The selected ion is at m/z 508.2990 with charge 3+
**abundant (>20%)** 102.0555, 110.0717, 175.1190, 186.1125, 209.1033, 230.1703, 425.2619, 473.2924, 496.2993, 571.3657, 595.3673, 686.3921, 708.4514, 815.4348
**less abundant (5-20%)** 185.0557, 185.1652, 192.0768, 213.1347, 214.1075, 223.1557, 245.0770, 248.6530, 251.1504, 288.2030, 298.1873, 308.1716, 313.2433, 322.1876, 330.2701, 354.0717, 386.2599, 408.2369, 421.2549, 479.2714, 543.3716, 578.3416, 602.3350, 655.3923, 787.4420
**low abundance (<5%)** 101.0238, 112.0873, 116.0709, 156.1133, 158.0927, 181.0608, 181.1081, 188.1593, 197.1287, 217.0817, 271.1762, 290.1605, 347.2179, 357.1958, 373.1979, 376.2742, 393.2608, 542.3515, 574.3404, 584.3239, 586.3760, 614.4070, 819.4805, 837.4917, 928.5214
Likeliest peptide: (+229.16)-LK(+100.02)DEIVAHLR [0.90]
Chemical formula: C65[13C]4H116N17[15N]O20; Mass error: +2.2 ppm; Intensity explained: 74%; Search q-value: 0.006; Precursor neutral mass: 1521.875 Da; Order not fixed by the main ion series: L1-K2
Matched peaks: E immonium (102.0555) | H immonium (110.0717) | R-NH3 immonium (112.0873) | y1-NH3 (158.0927) | y1 (175.1190) | AH-CO internal (181.1081) | AH internal (209.1033) | y3 2+ (213.1347) | DE-CO internal (217.0817) | HL-CO internal (223.1557) | cleaved tag (230.1703) | DE internal (245.0770) | y4 2+ (248.6530) | HL internal (251.1504) | y2-NH3 (271.1762) | y2 (288.2030) | y5 2+ (298.1873) | VAH internal (308.1716) | AHL internal (322.1876) | y3-NH3 (408.2369) | IVAH internal (421.2549) | y3 (425.2619) | y4-NH3 (479.2714) | y4 (496.2993) | a2 (543.3716) | b2 (571.3657) | y5-NH3 (578.3416) | y5 (595.3673) | b3 (686.3921) | y6 (708.4514) | a4 (787.4420) | b4 (815.4348) | y7-H2O (819.4805) | y7 (837.4917) | b5 (928.5214)

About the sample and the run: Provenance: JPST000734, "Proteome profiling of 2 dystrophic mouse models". Species sampled: Mus musculus. The sample: strain: C57BL/6 background; material: tibialis anterior muscle; health: mixed: healthy and Duchenne muscular dystrophy models; multiplexed genotypes: wild type, mdx, mdx52 (3 mice each); fraction: IEF fraction 63. Proteins were digested with trypsin. How were the spectra acquired? On Q Exactive, using HCD.